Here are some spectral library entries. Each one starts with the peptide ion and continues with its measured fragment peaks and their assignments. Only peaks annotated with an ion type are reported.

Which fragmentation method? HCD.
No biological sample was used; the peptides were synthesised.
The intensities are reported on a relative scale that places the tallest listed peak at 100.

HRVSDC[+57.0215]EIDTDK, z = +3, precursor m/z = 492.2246
110.071 14 imm. H
129.102 37 y1-H2O
130.086 12 y1-NH3
133.042 6 imm. C(cam)
147.113 26 y1
217.081 4 internal DT
262.138 6 y2
294.165 6 b2
298.151 41 b5^2+
363.187 47 y3
378.166 19 b6^2+
440.688 7 y7^2+
442.687 78 b7^2+
478.212 32 y4
486.218 100 parent-H2O^3+
486.546 45 parent-NH3^3+
499.228 26 b8^2+
547.736 7 b9-H2O^2+
556.743 90 b9^2+
578.262 5 b5-NH3
591.297 40 y5
595.294 14 b5
607.263 10 b10^2+
655.773 12 b11-H2O^2+
664.782 62 b11^2+
669.301 11 y11^2+
720.341 17 y6
755.321 5 b6
880.365 14 y7
884.365 17 b7
1181.500 5 y10
ID confidence: confident

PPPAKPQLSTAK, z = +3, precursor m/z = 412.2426
129.102 9 y1-H2O
130.086 3 y1-NH3
147.113 6 y1
167.118 4 a2
195.113 8 b2
297.193 2 internal PAK
347.541 9 y10^3+
350.195 1 b7-NH3^2+
364.205 1 y7-NH3^2+
372.716 7 y7^2+
379.892 100 y11^3+
394.242 3 internal PPAK
406.239 4 parent-H2O^3+
415.249 1 b8^2+
436.762 3 y8^2+
472.282 2 y9^2+
509.286 1 b10^2+
519.315 2 y5
520.808 81 y10^2+
535.801 3 b11-H2O^2+
544.808 5 b11^2+
560.335 2 y11-H2O^2+
560.825 1 y11-NH3^2+
569.334 93 y11^2+
744.424 8 y7
ID confidence: confident

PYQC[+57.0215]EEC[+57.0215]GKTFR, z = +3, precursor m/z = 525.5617
133.043 3 imm. C(cam)
136.076 4 imm. Y
175.119 4 y1
186.123 1 internal GK
233.128 51 a2
261.123 31 b2
272.070 1 internal C[+57.0215]E-H2O
289.097 1 internal QC[+57.0215]
290.079 1 internal C[+57.0215]E
292.129 4 internal YQ
304.679 2 y5^2+
322.187 2 y2
346.154 1 internal C[+57.0215]GK
384.694 16 y6^2+
389.182 14 b3
419.124 1 internal C[+57.0215]EE
423.235 12 y3
438.855 3 y10^3+
440.211 3 y7-H2O^2+
449.216 10 y7^2+
493.211 8 y11^3+
504.731 3 y8-H2O^2+
513.737 7 y8^2+
519.558 9 parent-H2O^3+
519.889 28 parent-NH3^3+
549.212 3 b4
551.331 3 y4
584.746 1 y9-H2O^2+
593.752 52 y9^2+
608.352 10 y5
627.251 1 b10^2+
648.776 36 y10-H2O^2+
649.271 70 y10-NH3^2+
657.781 100 y10^2+
678.253 6 b5
730.306 2 y11-H2O^2+
730.807 2 y11-NH3^2+
739.313 97 y11^2+
768.382 6 y6
807.296 5 b6
897.425 3 y7
1026.466 3 y8
1186.502 3 y9
ID confidence: confident